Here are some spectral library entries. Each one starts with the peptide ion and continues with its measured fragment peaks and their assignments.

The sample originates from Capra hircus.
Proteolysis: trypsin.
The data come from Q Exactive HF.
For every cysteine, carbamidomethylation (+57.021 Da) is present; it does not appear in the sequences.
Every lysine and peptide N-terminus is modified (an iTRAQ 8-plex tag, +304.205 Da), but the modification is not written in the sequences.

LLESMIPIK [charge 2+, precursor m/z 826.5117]
105.005 → 0.106
110.072 → 0.157
110.408 → 0.115
129.102 → 0.161
139.087 → 0.172
141.093 → 0.342
143.108 → 0.107
145.100 → 0.388
147.109 → 0.365
159.104 → 0.128
163.112 → 0.125
183.151 → 0.222
201.183 → 0.684
203.184 → 0.496
205.192 → 0.214
213.402 → 0.149
219.194 → 0.479
221.194 → 0.215
223.201 → 0.214
227.416 → 0.718
304.227 → 0.178
305.210 → 0.258 "cleaved tag"
409.198 → 0.112
418.294 → 1.000 "b1"
451.314 → 0.763 "y1"
508.331 → 0.123
531.375 → 0.336 "b2"
660.418 → 0.534 "b3"
661.454 → 0.937 "y3"
717.977 → 0.151
729.440 → 0.291 "b4-H2O"
747.451 → 0.608 "b4"
774.528 → 0.140 "y4"
832.480 → 0.181
850.495 → 0.206 "a5"
860.487 → 0.245 "b5-H2O"
878.491 → 0.596 "b5"
991.578 → 0.260 "b6"
992.616 → 0.128 "y6"
Probability: 99%

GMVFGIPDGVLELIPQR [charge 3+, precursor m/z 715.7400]
110.072 → 0.032
129.103 → 0.034
139.087 → 0.030
141.093 → 0.036
143.118 → 0.041
147.110 → 0.061
149.116 → 0.036
158.093 → 0.030 "y1-NH3"
175.119 → 0.329 "y1"
185.092 → 0.128 "internal PD-CO"
198.124 → 0.031 "internal PQ-CO"
201.183 → 0.045
203.184 → 0.037
213.087 → 0.328 "internal PD"
215.140 → 0.086 "internal LE-CO"
219.193 → 0.030
221.195 → 0.032
226.119 → 0.162 "internal PQ"
227.423 → 0.086
243.134 → 0.204 "internal LE"
244.132 → 0.049
270.109 → 0.618 "internal PDG"
272.123 → 0.033 "internal DGV"
286.151 → 0.067 "y2-NH3"
296.674 → 0.031
303.180 → 0.039 "y2"
305.210 → 0.033 "cleaved tag"
323.172 → 0.173
340.197 → 0.059
341.182 → 0.389
356.220 → 0.070 "internal LEL"
362.230 → 0.306 "b1"
366.176 → 0.057
369.177 → 0.217 "internal PDGV"
383.204 → 0.405 "y3-NH3"
399.224 → 0.036 "internal GVLE"
400.231 → 0.746 "y3"
454.266 → 0.053
465.275 → 0.267 "a2"
482.263 → 0.042 "internal PDGVL"
493.271 → 0.723 "b2"
496.285 → 0.034 "y4-NH3"
513.316 → 0.272 "y4"
564.344 → 0.210 "a3"
565.339 → 0.035
592.339 → 0.715 "b3"
611.301 → 0.087 "internal PDGVLE"
626.399 → 0.346 "y5"
696.392 → 0.035
711.410 → 0.102
724.384 → 0.067
737.432 → 0.043 "y6-H2O"
739.408 → 0.275 "b4"
755.441 → 0.333 "y6"
768.437 → 0.034 "y14-H2O++"
795.439 → 0.033
796.429 → 1.000 "b5"
868.526 → 0.395 "y7"
881.518 → 0.193 "a6"
909.515 → 0.438 "b6"
1024.615 → 0.241 "y9"
1139.643 → 0.124 "y10"
1178.610 → 0.075 "b9"
1236.696 → 0.285 "y11"
Probability: 99%